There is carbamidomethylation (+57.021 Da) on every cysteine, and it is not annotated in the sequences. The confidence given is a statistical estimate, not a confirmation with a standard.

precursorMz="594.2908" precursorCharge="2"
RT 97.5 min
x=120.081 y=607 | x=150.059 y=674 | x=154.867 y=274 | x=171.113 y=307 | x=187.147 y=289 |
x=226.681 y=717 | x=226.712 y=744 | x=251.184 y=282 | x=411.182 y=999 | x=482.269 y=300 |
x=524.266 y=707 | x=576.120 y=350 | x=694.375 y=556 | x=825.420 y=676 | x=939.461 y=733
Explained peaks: y1+ at 150.059 | b3+ at 411.182 | b4+ at 524.266 | b6+ at 694.375 | b7+ at 825.420 | b8+ at 939.461 | internal-LG at 171.113
Ranking:
1) LCHLLGMNVM (confidence 99%)
Molecular formula: C50H86N14O13S3; Calculated mass: 1186.5661 Da; Precursor mass error: +0.8 ppm; Intensity explained: 57%; Bonds covered: 6 of 9; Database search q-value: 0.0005; From protein: Myosin-10 (MYH10, P35580); Position in protein: 381-390; Protein's organism: Homo sapiens; Neutral mass: 1186.567 Da; Stretches of unproven order: L1-H3, L5-G6

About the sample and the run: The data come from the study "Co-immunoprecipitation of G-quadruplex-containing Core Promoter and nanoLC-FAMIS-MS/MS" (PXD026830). Taxonomy: Homo sapiens. The proteins underwent trypsin digestion. Instrument = Orbitrap Exploris 480; fragmentation = HCD.